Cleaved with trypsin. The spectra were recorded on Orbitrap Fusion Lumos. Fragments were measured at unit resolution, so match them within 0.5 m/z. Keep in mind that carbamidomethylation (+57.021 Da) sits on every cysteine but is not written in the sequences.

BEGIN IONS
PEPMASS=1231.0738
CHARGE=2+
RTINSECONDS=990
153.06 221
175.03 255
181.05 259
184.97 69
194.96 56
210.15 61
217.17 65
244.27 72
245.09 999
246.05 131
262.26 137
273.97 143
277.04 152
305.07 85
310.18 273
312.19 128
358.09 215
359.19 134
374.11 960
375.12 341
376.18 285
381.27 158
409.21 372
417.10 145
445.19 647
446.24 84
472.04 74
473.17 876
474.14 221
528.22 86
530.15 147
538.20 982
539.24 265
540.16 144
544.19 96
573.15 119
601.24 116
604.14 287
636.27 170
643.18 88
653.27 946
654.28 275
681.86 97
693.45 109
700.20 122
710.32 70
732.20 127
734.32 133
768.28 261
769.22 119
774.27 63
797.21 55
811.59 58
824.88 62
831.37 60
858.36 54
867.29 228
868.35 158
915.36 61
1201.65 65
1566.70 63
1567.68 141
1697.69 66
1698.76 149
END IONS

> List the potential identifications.
AGVPM[+15.9949]EVMGLM[+15.9949]LGEFVDDYTVR (90%); AGVPM[+15.9949]EVM[+15.9949]GLMLGEFVDDYTVR (5%)
Too few site-determining ions to place the modification firmly.

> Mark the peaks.
175.03 (y1+), 273.97 (y2+), 538.20 (y4+), 653.27 (y5+), 768.28 (y6+), 867.29 (y7+), 472.04 (b5+), 601.24 (b6+), 700.20 (b7+), 831.37 (b8+), 358.09 (y3-NH3+), 636.27 (y5-NH3+), 210.15 (b3-H2O+), 573.15 (a6+), 1566.70 (a15+), 539.24 (y4+ iso1), 654.28 (y5+ iso1), 769.22 (y6+ iso1), 868.35 (y7+ iso1)

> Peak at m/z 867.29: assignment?
The peak at m/z 867.29 is the ion y7+, which here means the last 7 residues (VDDYTVR), charge 1+.

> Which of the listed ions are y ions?
y1, y2, y4, y5, y6 and y7.